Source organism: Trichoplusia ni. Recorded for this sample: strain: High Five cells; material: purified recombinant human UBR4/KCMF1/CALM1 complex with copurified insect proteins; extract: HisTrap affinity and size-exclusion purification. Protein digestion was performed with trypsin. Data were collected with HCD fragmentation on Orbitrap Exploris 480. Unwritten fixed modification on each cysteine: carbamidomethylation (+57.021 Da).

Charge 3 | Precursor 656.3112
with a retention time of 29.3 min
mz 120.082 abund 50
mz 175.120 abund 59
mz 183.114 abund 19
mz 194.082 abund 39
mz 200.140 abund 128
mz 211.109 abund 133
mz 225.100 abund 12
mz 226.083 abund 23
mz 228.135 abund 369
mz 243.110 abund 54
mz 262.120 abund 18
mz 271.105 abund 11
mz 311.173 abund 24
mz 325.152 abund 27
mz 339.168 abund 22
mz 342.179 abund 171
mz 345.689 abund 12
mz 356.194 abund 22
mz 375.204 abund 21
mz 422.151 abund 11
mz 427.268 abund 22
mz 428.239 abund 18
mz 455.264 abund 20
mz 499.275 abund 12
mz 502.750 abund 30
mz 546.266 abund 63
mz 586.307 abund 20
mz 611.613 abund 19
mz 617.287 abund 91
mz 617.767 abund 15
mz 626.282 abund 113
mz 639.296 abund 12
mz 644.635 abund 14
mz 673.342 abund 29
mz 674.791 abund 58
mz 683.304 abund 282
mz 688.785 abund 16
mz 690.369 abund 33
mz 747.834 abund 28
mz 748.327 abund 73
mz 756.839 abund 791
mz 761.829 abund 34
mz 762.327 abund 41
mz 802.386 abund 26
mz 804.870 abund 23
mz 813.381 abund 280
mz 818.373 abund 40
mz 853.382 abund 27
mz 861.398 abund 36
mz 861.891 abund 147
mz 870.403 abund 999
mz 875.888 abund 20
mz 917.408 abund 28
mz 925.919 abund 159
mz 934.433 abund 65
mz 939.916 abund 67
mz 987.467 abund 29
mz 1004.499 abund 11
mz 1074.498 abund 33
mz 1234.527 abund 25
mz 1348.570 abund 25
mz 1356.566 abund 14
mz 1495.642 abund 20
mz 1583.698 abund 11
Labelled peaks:
* 175.120 = y1
* 690.369 = y7
* 345.689 = y7++
* 1004.499 = y10
* 502.750 = y10++
* 546.266 = y11++
* 626.282 = y12++
* 683.304 = y13++
* 756.839 = y14++
* 813.381 = y15++
* 870.403 = y16++
* 934.433 = y17++
* 228.135 = b2
* 342.179 = b3
* 455.264 = b4
* 428.239 = y4-NH3
* 499.275 = y5-NH3
* 586.307 = y6-NH3
* 673.342 = y7-NH3
* 802.386 = y8-NH3
* 987.467 = y10-NH3
* 1074.498 = y11-NH3
* 1234.527 = y12-NH3
* 617.767 = y12-NH3++
* 1348.570 = y13-NH3
* 674.791 = y13-NH3++
* 1495.642 = y14-NH3
* 747.834 = y14-H2O++
* 748.327 = y14-NH3++
* 804.870 = y15-NH3++
* 861.398 = y16-H2O++
* 861.891 = y16-NH3++
* 925.919 = y17-NH3++
* 211.109 = b2-NH3
* 325.152 = b3-NH3
* 200.140 = a2
* 427.268 = a4
* 243.110 = int QN
* 262.120 = int FN
* 356.194 = int QNI
* 375.204 = int NIF
* 422.151 = int FNC
* 120.082 = immonium F
Matches:
1. VQNIFNCSGQESSAGGRR - 99%
Modifications: only the fixed ones; Theoretical neutral mass: 1965.9075 Da; Precursor mass error: +2.2 ppm; Bonds covered: 10 of 17; Precursor neutral mass: 1965.912 Da; Residues the ladder does not order: G9-E11, S12-R17